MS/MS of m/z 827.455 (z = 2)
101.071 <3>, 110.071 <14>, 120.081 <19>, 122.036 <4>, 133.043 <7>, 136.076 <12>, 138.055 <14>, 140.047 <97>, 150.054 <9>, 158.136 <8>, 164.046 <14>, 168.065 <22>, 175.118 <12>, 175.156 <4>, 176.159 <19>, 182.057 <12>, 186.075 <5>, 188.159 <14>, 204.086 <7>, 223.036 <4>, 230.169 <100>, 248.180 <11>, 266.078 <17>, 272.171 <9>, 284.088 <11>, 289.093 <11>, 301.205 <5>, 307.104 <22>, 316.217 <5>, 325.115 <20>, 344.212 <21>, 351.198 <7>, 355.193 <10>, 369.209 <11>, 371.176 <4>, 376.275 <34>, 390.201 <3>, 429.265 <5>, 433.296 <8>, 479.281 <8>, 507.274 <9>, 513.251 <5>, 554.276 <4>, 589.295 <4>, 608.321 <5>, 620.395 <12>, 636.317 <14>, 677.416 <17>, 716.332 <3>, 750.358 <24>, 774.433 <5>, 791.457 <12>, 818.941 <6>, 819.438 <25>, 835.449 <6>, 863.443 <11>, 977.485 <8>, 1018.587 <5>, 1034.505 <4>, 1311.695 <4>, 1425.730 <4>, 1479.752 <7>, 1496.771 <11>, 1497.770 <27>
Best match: [+229.1629]-NYENINGPFK[+229.1629]
Assignment confidence: high, 99%
Lower-ranked matches: none
Matched intensity: 39%
Bond coverage: 8 of 9
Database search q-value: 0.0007
From protein: Protein-glucosylgalactosylhydroxylysine glucosidase (NEMVEDRAFT_v1g31786, A7SAZ0)
Taxon: Nematostella vectensis
Neutral mass: 1652.895 Da
Residues whose order the peaks leave open: P8-F9
What each peak is: 230.169 [intact tag]; 376.275 [y1]; 750.358 [b4]; 344.212 [b1]; 120.081 [imm(F)]; 677.416 [y4]; 636.317 [b3]; 136.076 [imm(Y)]; 620.395 [y3]; 791.457 [y5]; 863.443 [b5]; 507.274 [b2]; 479.281 [a2]; 977.485 [b6]; 835.449 [a5]; 818.941 [p-NH3^2]; 316.217 [a1]; 1018.587 [y7]; 774.433 [y5-NH3]; 608.321 [a3]; 1034.505 [b7]

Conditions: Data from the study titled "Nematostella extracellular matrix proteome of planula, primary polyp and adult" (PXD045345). Organism of origin: Nematostella vectensis. Experimental condition: material: decellularized mesoglea (extracellular matrix). Protein digestion was performed with trypsin. Data were collected on Q Exactive.